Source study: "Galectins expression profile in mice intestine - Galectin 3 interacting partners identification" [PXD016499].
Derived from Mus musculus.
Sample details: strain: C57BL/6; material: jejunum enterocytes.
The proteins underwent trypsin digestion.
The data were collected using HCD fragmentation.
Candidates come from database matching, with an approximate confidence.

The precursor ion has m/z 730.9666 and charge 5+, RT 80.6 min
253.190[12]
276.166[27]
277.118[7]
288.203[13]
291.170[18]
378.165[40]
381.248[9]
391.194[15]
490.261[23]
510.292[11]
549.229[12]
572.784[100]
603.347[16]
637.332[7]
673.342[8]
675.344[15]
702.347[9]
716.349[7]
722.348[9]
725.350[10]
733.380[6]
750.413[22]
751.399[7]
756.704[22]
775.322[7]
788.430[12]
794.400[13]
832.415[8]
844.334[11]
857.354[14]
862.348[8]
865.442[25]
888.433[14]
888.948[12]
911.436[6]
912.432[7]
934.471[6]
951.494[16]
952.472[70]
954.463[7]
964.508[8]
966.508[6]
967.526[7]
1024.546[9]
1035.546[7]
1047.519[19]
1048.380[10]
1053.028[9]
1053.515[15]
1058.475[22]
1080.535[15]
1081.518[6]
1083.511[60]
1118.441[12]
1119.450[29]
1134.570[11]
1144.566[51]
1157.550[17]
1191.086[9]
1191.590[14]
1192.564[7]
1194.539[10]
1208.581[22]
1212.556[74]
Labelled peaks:
549.229	b5
673.342	y17(3+)
702.347	y18(3+)
756.704	y19(3+)
775.322	b7
794.400	y20(3+)
844.334	b8-18
862.348	b8
888.433	y15(2+)
1053.028	y18(2+)
1058.475	b10
1134.570	y19(2+)
1157.550	b11
1191.086	y20(2+)
1191.590	y20(2+) iso1
Leading candidate: YPSSNPESPVVILYSEIGHEEFSNIHHQLISK (fairly confident)
Molecular formula: C165H248N42O52 | Calculated monoisotopic mass: 3649.8053 Da | Error: -2.4 ppm | Share of listed intensity explained: 17% | Bonds covered: 10 of 31 | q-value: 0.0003 | Protein's organism: Mus musculus | Order taken from the database: Y1-N5, P6-E7, P9-V10, E16-I17, G18-K32
Likely interfering peptide: TFEMSDFIVDTR/2 at m/z 730.84, with y2 276.166, b3 378.165, y3 391.194, y4 490.261, y5 603.347, y6 750.413, y7 865.442, y8 952.472, y9 1083.511, y10 1212.556